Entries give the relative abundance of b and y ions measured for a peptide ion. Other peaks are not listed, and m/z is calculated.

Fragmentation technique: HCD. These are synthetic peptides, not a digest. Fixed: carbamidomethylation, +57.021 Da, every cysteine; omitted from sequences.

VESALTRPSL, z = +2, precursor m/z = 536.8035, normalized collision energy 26
peak 132.102 10 (y1);
peak 219.134 2 (y2);
peak 229.118 53 (b2);
peak 316.150 10 (b3);
peak 316.187 9 (y3);
peak 343.713 2 (y6(2+));
peak 387.187 8 (b4);
peak 422.748 2 (y8(2+));
peak 471.256 3 (b9(2+));
peak 472.288 13 (y4);
peak 487.269 5 (y9(2+));
peak 500.271 4 (b5);
peak 573.336 44 (y5);
peak 601.319 1 (b6);
peak 686.420 65 (y6);
peak 757.457 20 (y7);
peak 844.489 100 (y8);
peak 973.531 12 (y9)

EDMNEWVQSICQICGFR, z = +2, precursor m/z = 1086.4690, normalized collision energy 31
peak 175.119 20 (y1);
peak 245.077 17 (b2);
peak 322.187 3 (y2);
peak 376.117 8 (b3);
peak 379.209 22 (y3);
peak 490.160 15 (b4);
peak 539.240 48 (y4);
peak 619.203 25 (b5);
peak 652.324 17 (y5);
peak 780.382 19 (y6);
peak 805.282 13 (b6);
peak 904.351 13 (b7);
peak 940.413 77 (y7);
peak 1053.497 27 (y8);
peak 1140.529 75 (y9);
peak 1268.587 100 (y10);
peak 1367.656 57 (y11);
peak 1553.735 25 (y12);
peak 1682.778 2 (y13)

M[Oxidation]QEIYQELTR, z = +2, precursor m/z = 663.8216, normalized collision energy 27
peak 175.119 7 (y1);
peak 276.101 57 (b2);
peak 276.167 13 (y2);
peak 389.251 12 (y3);
peak 405.144 55 (b3);
peak 461.753 1 (y7(2+));
peak 518.228 22 (b4);
peak 518.293 16 (y4);
peak 590.304 2 (y9(2+));
peak 681.291 4 (b5);
peak 809.415 100 (y6);
peak 922.499 62 (y7);
peak 938.392 2 (b7);
peak 1051.542 69 (y8);
peak 1179.600 7 (y9)

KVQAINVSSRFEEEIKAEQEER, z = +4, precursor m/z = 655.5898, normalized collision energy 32
peak 175.119 31 (y1);
peak 228.171 17 (b2);
peak 281.135 2 (y4(2+));
peak 304.162 43 (y2);
peak 327.700 1 (b6(2+));
peak 356.229 8 (b3);
peak 381.175 2 (y6(2+));
peak 433.204 12 (y3);
peak 445.222 42 (y7(2+));
peak 501.764 34 (y8(2+));
peak 540.350 7 (b5);
peak 542.317 3 (b10(2+));
peak 561.263 30 (y4);
peak 566.286 5 (y9(2+));
peak 622.966 3 (y15(3+));
peak 630.807 6 (y10(2+));
peak 644.018 7 (b17(3+));
peak 654.393 4 (b6);
peak 680.373 8 (b12(2+));
peak 687.032 2 (b18(3+));
peak 690.305 34 (y5);
peak 694.003 9 (y17(3+));
peak 695.328 2 (y11(2+));
peak 731.698 15 (y18(3+));
peak 744.894 16 (b13(2+));
peak 753.462 3 (b7);
peak 755.377 26 (y19(3+));
peak 761.342 100 (y6);
peak 768.862 3 (y12(2+));
peak 772.733 2 (b20(3+));
peak 798.063 37 (y20(3+));
peak 809.415 58 (b14(2+));
peak 831.086 18 (y21(3+));
peak 865.957 15 (b15(2+));
peak 889.437 26 (y7);
peak 890.429 12 (y14(2+));
peak 930.005 2 (b16(2+));
peak 933.945 16 (y15(2+));
peak 983.479 7 (y16(2+));
peak 1002.521 3 (y8);
peak 1040.501 23 (y17(2+));
peak 1097.043 12 (y18(2+));
peak 1132.561 15 (y19(2+))

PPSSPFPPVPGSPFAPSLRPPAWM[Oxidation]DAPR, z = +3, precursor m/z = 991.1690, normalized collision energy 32
peak 175.119 12 (y1);
peak 195.113 10 (b2);
peak 272.172 8 (y2);
peak 282.145 18 (b3);
peak 343.209 100 (y3);
peak 369.177 55 (b4);
peak 458.236 5 (y4);
peak 466.230 6 (b5);
peak 480.224 2 (y8(2+));
peak 528.750 4 (y9(2+));
peak 613.298 50 (b6);
peak 710.351 4 (b7);
peak 755.385 5 (y13(2+));
peak 807.404 1 (b8);
peak 862.388 1 (y7);
peak 906.472 27 (b9);
peak 912.964 3 (y16(2+));
peak 956.480 2 (y17(2+));
peak 958.507 15 (b19(2+));
peak 1033.517 33 (y19(2+));
peak 1056.493 11 (y9);
peak 1083.052 2 (y20(2+));
peak 1131.578 16 (y21(2+));
peak 1147.578 5 (b12);
peak 1180.104 45 (y22(2+));
peak 1253.639 4 (y23(2+));
peak 1302.165 19 (y24(2+));
peak 1315.149 7 (b25(2+));
peak 1345.681 2 (y25(2+));
peak 1389.197 2 (y26(2+));
peak 1437.723 2 (y27(2+));
peak 1462.737 3 (b15)

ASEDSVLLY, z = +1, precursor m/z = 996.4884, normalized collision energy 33
peak 159.076 21 (b2);
peak 182.081 5 (y1);
peak 288.119 18 (b3);
peak 295.165 24 (y2);
peak 403.146 100 (b4);
peak 408.249 7 (y3);
peak 490.178 61 (b5);
peak 589.246 84 (b6);
peak 702.330 52 (b7);
peak 815.415 4 (b8)

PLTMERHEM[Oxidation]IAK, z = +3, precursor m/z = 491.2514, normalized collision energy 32
peak 147.113 31 (y1);
peak 211.144 27 (b2);
peak 218.150 24 (y2);
peak 312.192 6 (b3);
peak 331.234 4 (y3);
peak 450.740 4 (y7(2+));
peak 478.269 3 (y4);
peak 497.742 11 (b8(2+));
peak 515.261 3 (y8(2+));
peak 571.260 36 (b9(2+));
peak 572.275 8 (b5);
peak 580.781 13 (y9(2+));
peak 631.305 100 (y10(2+));
peak 663.321 4 (b11(2+));
peak 687.847 55 (y11(2+));
peak 728.376 2 (b6);
peak 744.371 3 (y6)